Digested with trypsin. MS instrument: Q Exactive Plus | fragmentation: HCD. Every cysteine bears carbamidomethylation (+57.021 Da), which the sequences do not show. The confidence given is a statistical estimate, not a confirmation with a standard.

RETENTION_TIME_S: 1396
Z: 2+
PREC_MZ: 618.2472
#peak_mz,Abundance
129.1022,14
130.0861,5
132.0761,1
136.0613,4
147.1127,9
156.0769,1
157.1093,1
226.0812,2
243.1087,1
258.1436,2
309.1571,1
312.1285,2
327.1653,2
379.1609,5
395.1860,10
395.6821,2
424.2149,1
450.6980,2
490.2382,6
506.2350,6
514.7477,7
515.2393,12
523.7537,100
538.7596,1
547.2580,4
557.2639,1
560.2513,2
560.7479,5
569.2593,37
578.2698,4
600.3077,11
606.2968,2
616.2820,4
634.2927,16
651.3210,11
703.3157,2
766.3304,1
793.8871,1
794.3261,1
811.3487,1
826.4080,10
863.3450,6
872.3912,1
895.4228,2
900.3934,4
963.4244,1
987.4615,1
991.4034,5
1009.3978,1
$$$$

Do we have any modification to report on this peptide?
Yes, the peptide carries phosphorylation on S8.

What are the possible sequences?
* RGFEGSCS(+79.97)QK (prob. 98%)

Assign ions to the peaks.
129.1022 y1-18; 130.0861 y1-17; 147.1127 y1; 258.1436 y2-17; 490.2382 b4; 547.2580 b5; 569.2593 precursor-98^2+; 606.2968 a6; 616.2820 b6-18; 634.2927 b6; 766.3304 a7; 794.3261 b7; 863.3450 b8-98; 991.4034 b9-98

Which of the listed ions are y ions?
y1.